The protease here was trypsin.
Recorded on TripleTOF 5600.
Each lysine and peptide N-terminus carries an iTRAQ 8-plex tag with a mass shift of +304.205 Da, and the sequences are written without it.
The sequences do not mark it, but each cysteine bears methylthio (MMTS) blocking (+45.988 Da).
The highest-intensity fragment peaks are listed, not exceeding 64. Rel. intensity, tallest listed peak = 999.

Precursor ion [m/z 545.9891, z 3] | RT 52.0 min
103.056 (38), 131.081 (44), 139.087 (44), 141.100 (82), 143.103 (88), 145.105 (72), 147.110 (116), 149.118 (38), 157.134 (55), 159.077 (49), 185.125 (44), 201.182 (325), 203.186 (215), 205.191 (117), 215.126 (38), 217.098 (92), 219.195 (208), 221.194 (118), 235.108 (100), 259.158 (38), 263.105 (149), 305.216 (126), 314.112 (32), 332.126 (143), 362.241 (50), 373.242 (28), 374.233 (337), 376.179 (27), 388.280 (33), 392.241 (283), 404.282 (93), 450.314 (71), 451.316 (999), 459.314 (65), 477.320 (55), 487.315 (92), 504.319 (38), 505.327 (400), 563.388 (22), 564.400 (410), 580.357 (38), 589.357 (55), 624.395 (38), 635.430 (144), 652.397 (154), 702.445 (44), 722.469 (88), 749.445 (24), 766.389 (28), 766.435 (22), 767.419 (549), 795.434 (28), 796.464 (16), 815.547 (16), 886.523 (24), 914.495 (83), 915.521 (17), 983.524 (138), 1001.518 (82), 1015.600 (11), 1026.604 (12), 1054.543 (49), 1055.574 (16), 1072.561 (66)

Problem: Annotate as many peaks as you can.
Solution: y1 = 451.32, y2 = 564.40, y3 = 635.43, y4 = 722.47, b1 = 392.24, b2 = 505.33, b3 = 652.40, b4 = 767.42, b5 = 914.50, b6 = 1001.52, b7 = 1072.56, b2-H2O = 487.32, b6-H2O = 983.52, b7-H2O = 1054.54, a3 = 624.40, int(SA-CO) = 131.08, int(SA) = 159.08, int(FS-H2O) = 217.10, int(FS) = 235.11

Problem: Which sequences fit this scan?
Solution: SIFDFSALK
Confidence: 0.99

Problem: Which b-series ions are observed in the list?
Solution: b1, b2, b3, b4, b5, b6 and b7.

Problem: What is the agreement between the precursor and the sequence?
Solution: A theoretical m/z of 545.9904 puts the error at -2.3 ppm.